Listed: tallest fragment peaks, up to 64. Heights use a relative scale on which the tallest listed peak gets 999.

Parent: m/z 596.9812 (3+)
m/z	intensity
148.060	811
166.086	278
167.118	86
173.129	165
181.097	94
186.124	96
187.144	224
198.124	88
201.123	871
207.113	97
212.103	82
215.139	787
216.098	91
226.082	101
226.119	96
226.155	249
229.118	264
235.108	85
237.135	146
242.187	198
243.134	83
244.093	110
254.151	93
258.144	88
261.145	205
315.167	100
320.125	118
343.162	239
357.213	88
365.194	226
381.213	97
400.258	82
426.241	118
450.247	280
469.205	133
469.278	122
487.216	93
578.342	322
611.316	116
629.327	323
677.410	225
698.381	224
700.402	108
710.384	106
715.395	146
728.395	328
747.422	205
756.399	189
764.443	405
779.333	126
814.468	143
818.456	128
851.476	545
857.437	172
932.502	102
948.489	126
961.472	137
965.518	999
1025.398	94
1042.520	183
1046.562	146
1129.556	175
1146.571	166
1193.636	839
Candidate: LKDAGSGVENASKVATIE [99%]
Calculated mass: 1787.9265 Da; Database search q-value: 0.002; Protein: Very long-chain specific acyl-CoA dehydrogenase, mitochondrial (acdh-12, Q19057); Taxon: Caenorhabditis elegans; Precursor neutral mass: 1787.922 Da; Termini: one end was not made by the enzyme
Annotated peaks: 148.060 [y1]; 216.098 [int. AGS]; 242.187 [b2]; 243.134 [y2-18]; 244.093 [int. DAG]; 261.145 [y2]; 315.167 [b7^2]; 343.162 [int. VEN]; 357.213 [b3]; 400.258 [int. KVAT]; 611.316 [b7-18]; 629.327 [b7]; 700.402 [a8]; 710.384 [b8-18]; 728.395 [b8]; 747.422 [y7]; 818.456 [y8]; 857.437 [b9]; 932.502 [y9]; 1042.520 [b11]; 1129.556 [b12]

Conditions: This sample is of Caenorhabditis elegans origin. Conditions of this sample: strain: syp-4::ha(ie29); gfp::cosa-1(meIs8); genotype: HA-tagged SYP-4, GFP-tagged COSA-1; material: meiotic nuclei from germline; time: young adult (48 hours after L1); medium: peptone-enriched nematode growth medium with E. coli OP50; treatment: bait: anti-HA antibody (SYP-4::HA); extract: anti-HA immunoprecipitation, in-gel digestion. Proteolytic enzyme: chymotrypsin.